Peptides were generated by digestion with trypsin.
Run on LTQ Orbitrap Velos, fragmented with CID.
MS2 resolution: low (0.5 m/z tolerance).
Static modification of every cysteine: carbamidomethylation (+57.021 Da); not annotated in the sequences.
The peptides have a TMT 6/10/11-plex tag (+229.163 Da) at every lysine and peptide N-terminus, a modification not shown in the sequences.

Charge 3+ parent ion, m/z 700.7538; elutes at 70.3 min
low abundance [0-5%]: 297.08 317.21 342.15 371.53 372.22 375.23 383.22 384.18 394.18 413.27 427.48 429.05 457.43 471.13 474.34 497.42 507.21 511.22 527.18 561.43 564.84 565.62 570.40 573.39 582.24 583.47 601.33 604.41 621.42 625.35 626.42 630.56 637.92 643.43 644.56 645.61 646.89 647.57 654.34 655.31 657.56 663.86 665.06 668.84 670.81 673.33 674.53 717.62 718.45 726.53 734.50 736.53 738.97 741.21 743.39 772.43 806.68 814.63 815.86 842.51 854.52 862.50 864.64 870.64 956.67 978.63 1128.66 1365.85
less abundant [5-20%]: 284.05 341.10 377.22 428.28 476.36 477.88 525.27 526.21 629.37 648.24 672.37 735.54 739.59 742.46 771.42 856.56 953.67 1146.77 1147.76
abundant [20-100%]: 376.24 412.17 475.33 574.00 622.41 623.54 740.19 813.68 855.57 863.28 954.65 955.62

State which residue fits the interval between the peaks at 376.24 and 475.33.
The interval measures 99.09 and matches valine (V), residue mass 99.07.

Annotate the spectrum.
376.24 [y1]; 475.33 [y2]; 622.41 [y3]; 735.54 [y4]; 806.68 [y5]; 525.27 [y8^2]; 1146.77 [y9]; 574.00 [y9^2]; 629.37 [b4]; 742.46 [b5]; 855.57 [b6]; 428.28 [b6^2]; 954.65 [b7]; 477.88 [b7^2]; 648.24 [b11^2]; 740.19 [b13^2]; 813.68 [b14^2]; 863.28 [b15^2]; 604.41 [y3-H2O]; 564.84 [y9-H2O^2]; 601.33 [a4]; 377.22 [y1 M+1]; 476.36 [y2 M+1]; 630.56 [b4 M+1]; 743.39 [b5 M+1]; 856.56 [b6 M+1]; 955.62 [b7 M+1]; 1147.76 [y9 M+1]

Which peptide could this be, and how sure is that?
NADVLLVPADGALFVK
P(correct): 0.99

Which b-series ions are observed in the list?
b4, b5, b6, b7, b11, b13, b14 and b15.

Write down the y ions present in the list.
y1, y2, y3, y4, y5, y8 and y9.